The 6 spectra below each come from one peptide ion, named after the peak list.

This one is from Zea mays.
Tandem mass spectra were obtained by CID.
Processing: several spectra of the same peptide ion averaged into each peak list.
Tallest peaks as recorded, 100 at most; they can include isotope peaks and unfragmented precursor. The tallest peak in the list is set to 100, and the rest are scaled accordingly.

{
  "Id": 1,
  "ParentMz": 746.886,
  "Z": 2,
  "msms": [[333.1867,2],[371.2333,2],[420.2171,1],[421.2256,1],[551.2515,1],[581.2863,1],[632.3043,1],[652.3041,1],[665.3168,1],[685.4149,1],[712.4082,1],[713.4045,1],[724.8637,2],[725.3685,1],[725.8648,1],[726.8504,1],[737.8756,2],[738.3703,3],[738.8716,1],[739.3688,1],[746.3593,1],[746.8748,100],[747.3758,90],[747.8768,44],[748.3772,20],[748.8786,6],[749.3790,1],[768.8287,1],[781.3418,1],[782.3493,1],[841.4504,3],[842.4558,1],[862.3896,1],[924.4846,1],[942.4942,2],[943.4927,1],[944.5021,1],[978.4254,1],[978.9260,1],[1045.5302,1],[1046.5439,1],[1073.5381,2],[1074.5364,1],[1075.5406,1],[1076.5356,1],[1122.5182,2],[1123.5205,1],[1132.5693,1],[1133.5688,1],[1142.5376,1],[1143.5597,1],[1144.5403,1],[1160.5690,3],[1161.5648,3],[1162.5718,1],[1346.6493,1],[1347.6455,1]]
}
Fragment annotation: y2 +WK (333.1867) | y3 +S (420.2171) | y4 +M (551.2515) | y5 +T (652.3041) | y6 +E (781.3418) | y9 +PML (1122.5182) | b3 +TLR (371.2333) | b6 +PML (712.4082) | b7 +E (841.4504) | b7++ (421.2256) | b8 +T (942.4942) | b9 +M (1073.5381) | b10 +S (1160.5690) | b11 +W (1346.6493) | b8-H2O (924.4846) | b10-H2O (1142.5376) | b10-NH3 (1143.5597) | b11-NH3++ (665.3168) | a9 (1045.5302) | a10 (1132.5693) | precursor-H2O++ (737.8756) | precursor-NH3++ (738.3703) | precursor++ (746.8748) | b6 M+1 (713.4045) | precursor-NH3++ M+1 (738.8716) | precursor-NH3++ M+2 (739.3688) | precursor++ M+1 (747.3758) | precursor++ M+2 (747.8768) | precursor++ M+3 (748.3772) | y6 M+1 (782.3493) | b7 M+1 (842.4558) | b8 M+1 (943.4927) | b8 M+2 (944.5021) | a9 M+1 (1046.5439) | b9 M+1 (1074.5364) | b9 M+2 (1075.5406) | b9 M+3 (1076.5356) | y9 M+1 (1123.5205) | a10 M+1 (1133.5688) | b10 M+1 (1161.5648) | b10 M+2 (1162.5718) | b11 M+1 (1347.6455)
Peptide matches:
1) TLRPMLETMSWK	firm, 99%
Mods: none
Chemical formula: C66H109N17O18S2

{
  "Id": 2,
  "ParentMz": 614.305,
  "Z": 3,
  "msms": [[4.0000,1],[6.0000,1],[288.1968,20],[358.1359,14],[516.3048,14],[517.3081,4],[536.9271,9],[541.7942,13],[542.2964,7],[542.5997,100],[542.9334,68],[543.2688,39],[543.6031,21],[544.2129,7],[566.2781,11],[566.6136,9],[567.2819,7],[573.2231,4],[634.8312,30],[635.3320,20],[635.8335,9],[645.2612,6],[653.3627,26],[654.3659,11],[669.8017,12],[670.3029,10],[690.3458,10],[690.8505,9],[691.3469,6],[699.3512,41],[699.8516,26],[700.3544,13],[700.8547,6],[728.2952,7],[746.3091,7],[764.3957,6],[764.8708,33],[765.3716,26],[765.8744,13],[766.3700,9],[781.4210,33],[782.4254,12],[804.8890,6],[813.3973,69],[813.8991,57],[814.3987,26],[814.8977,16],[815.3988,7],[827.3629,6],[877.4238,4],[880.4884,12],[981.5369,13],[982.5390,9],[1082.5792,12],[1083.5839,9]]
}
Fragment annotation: y2 +LR (288.1968) | y4 +LD (516.3048) | y5 +H (653.3627) | y6 +Q (781.4210) | y7 +V (880.4884) | y8 +T (981.5369) | y9 +T (1082.5792) | y9++ (541.7942) | y10++ +W (634.8312) | y11++ +E (699.3512) | y12++ +M (764.8708) | y13++ +P (813.3973) | y13+++ (542.5997) | y14+++ +A (566.2781) | y15++ +G (877.4238) | b6 (573.2231) | y6-NH3 (764.3957) | y11-H2O++ (690.3458) | y13-NH3++ (804.8890) | int PME (358.1359) | int PMEW (544.2129) | int PMEWT (645.2612) | int PMEWTT (746.3091) | y4 M+1 (517.3081) | y9++ M+1 (542.2964) | y13+++ M+1 (542.9334) | y13+++ M+2 (543.2688) | y13+++ M+3 (543.6031) | y14+++ M+1 (566.6136) | y10++ M+1 (635.3320) | y10++ M+2 (635.8335) | y5 M+1 (654.3659) | y11-H2O++ M+1 (690.8505) | y11-H2O++ M+2 (691.3469) | y11++ M+1 (699.8516) | y11++ M+2 (700.3544) | y11++ M+3 (700.8547) | y12++ M+1 (765.3716) | y12++ M+2 (765.8744) | y12++ M+3 (766.3700) | y6 M+1 (782.4254) | y13++ M+1 (813.8991) | y13++ M+2 (814.3987) | y13++ M+3 (814.8977) | y8 M+1 (982.5390) | y9 M+1 (1083.5839)
Peptide matches:
1) SGAPMEWTTVQHLDLR	firm, 99%
Mods: none
Chemical formula: C80H125N23O25S

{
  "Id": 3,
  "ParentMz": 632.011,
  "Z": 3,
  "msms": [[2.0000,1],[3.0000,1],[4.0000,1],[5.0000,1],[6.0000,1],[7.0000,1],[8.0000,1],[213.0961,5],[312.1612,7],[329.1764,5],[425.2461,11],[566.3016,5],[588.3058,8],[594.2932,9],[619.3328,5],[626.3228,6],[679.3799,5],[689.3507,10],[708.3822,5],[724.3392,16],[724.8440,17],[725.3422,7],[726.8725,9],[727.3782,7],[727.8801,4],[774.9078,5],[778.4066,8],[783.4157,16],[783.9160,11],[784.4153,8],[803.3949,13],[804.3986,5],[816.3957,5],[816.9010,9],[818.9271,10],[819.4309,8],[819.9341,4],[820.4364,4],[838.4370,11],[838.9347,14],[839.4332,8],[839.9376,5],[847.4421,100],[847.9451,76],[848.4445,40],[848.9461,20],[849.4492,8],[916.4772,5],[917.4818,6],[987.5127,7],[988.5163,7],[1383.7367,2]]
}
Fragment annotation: y2 +GH (213.0961) | y3 +V (312.1612) | y4 +L (425.2461) | y5 +Y (588.3058) | y6 +T (689.3507) | y7 +N (803.3949) | y8 +L (916.4772) | y9 +A (987.5127) | y11++ +HL (619.3328) | y13++ +NT (726.8725) | y14++ +L (783.4157) | y15++ +A (818.9271) | y16++ +G (847.4421) | b4 (329.1764) | y14-NH3++ (774.9078) | y16-H2O++ (838.4370) | y16-NH3++ (838.9347) | precursor-NH3+++ (626.3228) | y13++ M+1 (727.3782) | y13++ M+2 (727.8801) | y14++ M+1 (783.9160) | y14++ M+2 (784.4153) | y7 M+1 (804.3986) | y15++ M+1 (819.4309) | y15++ M+2 (819.9341) | y15++ M+3 (820.4364) | y16-NH3++ M+1 (839.4332) | y16-NH3++ M+2 (839.9376) | y16++ M+1 (847.9451) | y16++ M+2 (848.4445) | y16++ M+3 (848.9461) | y8 M+1 (917.4818) | y9 M+1 (988.5163)
Peptide matches:
1) SLGALNTHLALNTYLVGH	firm, 99%
Mods: none
Chemical formula: C85H136N24O25

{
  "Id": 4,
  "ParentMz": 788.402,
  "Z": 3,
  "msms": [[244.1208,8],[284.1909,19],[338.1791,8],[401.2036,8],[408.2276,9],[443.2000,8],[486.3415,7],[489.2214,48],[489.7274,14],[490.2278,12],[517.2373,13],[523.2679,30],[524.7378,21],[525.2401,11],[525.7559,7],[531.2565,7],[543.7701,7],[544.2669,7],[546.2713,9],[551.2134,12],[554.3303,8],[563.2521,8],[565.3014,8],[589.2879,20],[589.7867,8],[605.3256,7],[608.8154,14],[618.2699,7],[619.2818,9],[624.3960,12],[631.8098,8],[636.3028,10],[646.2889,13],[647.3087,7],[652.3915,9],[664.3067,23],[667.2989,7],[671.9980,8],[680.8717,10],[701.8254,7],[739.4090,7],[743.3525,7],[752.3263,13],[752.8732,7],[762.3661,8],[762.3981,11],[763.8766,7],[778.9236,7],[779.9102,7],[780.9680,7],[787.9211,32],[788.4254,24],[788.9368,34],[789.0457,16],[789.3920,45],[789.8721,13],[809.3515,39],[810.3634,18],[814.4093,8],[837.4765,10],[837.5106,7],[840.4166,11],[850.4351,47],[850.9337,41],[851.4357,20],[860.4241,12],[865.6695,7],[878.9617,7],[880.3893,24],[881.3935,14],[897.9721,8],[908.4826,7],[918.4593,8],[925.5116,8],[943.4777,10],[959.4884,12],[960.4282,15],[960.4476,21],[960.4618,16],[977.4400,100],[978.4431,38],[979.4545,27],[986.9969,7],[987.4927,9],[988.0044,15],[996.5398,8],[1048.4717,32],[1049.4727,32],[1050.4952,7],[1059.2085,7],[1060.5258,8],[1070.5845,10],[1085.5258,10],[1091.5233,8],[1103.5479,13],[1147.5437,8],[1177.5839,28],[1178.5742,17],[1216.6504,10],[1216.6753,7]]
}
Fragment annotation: y5 (523.2679) | y8 +GGN[Deamidated] (752.3263) | y9 +G (809.3515) | y10 +A (880.3893) | y11 +P (977.4400) | y11++ (489.2214) | y12 +A (1048.4717) | y12++ (524.7378) | y13 +V (1147.5437) | y19++ (850.4351) | y21++ +C[Carbamidomethyl]L (986.9969) | y22++ +F (1060.5258) | b3 +TAA (244.1208) | b5 +FC[Carbamidomethyl] (551.2134) | b6 +L (664.3067) | b8 +PV (860.4241) | b9 +V (959.4884) | b11 +SG (1103.5479) | b12 +L (1216.6504) | y11-NH3 (960.4282) | y20-H2O++ (897.9721) | b6-H2O (646.2889) | b7-H2O (743.3525) | b11-H2O (1085.5258) | a6 (636.3028) | int LVA (284.1909) | y11++ M+1 (489.7274) | y11++ M+2 (490.2278) | y12++ M+1 (525.2401) | y9 M+1 (810.3634) | y19++ M+1 (850.9337) | y19++ M+2 (851.4357) | y10 M+1 (881.3935) | y11 M+1 (978.4431) | y11 M+2 (979.4545) | y21++ M+1 (987.4927) | y21++ M+2 (988.0044) | y12 M+1 (1049.4727)
Peptide matches:
1) TAAFC[Carbamidomethyl]LPVVSGLVAPAGGGN[Deamidated]GHGPR	firm, 99%
Mods: carbamidomethylation on C5 and deamidation on N20
Chemical formula: C103H163N31O31S

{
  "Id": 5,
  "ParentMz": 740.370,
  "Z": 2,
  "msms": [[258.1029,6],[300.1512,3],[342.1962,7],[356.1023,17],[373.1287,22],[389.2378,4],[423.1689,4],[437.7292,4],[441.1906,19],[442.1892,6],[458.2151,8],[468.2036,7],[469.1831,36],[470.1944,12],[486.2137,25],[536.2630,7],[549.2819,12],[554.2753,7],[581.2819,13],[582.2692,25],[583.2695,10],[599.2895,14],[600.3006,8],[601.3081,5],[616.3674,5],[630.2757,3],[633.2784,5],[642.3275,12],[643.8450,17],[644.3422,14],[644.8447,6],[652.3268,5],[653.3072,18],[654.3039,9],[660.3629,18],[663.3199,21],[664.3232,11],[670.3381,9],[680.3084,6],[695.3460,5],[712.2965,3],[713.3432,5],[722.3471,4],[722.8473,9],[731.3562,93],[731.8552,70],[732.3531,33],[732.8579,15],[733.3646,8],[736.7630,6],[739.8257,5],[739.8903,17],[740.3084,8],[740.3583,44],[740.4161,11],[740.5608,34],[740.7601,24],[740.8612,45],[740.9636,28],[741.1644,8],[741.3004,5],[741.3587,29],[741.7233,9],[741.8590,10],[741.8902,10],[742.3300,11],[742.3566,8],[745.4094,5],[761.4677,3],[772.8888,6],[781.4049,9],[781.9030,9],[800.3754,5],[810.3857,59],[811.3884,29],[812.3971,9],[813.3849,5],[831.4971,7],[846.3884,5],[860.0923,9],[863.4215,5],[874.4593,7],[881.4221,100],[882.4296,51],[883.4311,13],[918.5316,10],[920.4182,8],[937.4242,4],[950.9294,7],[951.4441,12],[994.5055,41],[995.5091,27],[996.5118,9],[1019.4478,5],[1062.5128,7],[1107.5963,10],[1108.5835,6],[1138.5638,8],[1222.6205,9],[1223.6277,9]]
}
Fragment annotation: y5 (549.2819) | y6 +N (663.3199) | y7 +F (810.3857) | y8 +A (881.4221) | y9 +L (994.5055) | y10 +L (1107.5963) | y11 +D (1222.6205) | b2 +QE (258.1029) | b3 +D (373.1287) | b4 +L (486.2137) | b5 +L (599.2895) | b6 +A (670.3381) | y8-H2O (863.4215) | b3-NH3 (356.1023) | b4-H2O (468.2036) | b4-NH3 (469.1831) | b5-H2O (581.2819) | b5-NH3 (582.2692) | b6-H2O (652.3268) | b6-NH3 (653.3072) | b7-NH3 (800.3754) | a4 (458.2151) | a6 (642.3275) | precursor-H2O++ (731.3562) | precursor++ (740.3583) | int DLL (342.1962) | b4-NH3 M+1 (470.1944) | b5-NH3 M+1 (583.2695) | b5 M+1 (600.3006) | b5 M+2 (601.3081) | b6-NH3 M+1 (654.3039) | y6 M+1 (664.3232) | precursor-H2O++ M+1 (731.8552) | precursor-H2O++ M+2 (732.3531) | precursor-H2O++ M+3 (732.8579) | y7 M+1 (811.3884) | y7 M+2 (812.3971) | y8 M+1 (882.4296) | y8 M+2 (883.4311) | y9 M+1 (995.5091) | y9 M+2 (996.5118) | y10 M+1 (1108.5835) | y11 M+1 (1223.6277)
Peptide matches:
1) QEDLLAFNDSLSK	firm, 99%
Mods: none
Chemical formula: C64H102N16O24

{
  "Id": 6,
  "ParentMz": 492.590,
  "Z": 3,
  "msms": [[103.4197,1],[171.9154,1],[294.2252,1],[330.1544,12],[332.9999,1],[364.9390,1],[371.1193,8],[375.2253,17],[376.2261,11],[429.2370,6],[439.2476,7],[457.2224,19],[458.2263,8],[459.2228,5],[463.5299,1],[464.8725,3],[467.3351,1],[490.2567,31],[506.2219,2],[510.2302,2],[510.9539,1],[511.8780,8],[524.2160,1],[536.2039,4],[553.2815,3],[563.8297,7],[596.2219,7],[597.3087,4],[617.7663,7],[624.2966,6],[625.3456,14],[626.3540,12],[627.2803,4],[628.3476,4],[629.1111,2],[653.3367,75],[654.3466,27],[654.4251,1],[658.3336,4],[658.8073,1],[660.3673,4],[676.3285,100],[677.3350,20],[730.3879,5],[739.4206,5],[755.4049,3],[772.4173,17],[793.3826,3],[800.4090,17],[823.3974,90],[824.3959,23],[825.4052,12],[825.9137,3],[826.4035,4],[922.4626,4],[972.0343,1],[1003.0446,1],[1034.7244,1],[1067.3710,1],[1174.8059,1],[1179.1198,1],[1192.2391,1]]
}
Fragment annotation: y3 +SLR (375.2253) | y4 +D (490.2567) | y5 +W (676.3285) | y6 +F (823.3974) | y7 +V (922.4626) | b3 +RNW (457.2224) | b5 +PV (653.3367) | b6 +F (800.4090) | y5-NH3++ (330.1544) | a3 (429.2370) | a5 (625.3456) | a6 (772.4173) | int FWDS (536.2039) | b3 M+1 (458.2263) | b3 M+2 (459.2228) | a5 M+1 (626.3540) | b5 M+1 (654.3466) | y5 M+1 (677.3350) | y6 M+1 (824.3959) | y6 M+2 (825.4052) | y6 M+3 (826.4035)
Peptide matches:
1) RNWPVFWDSLR	firm, 99%
Mods: none
Chemical formula: C70H98N20O16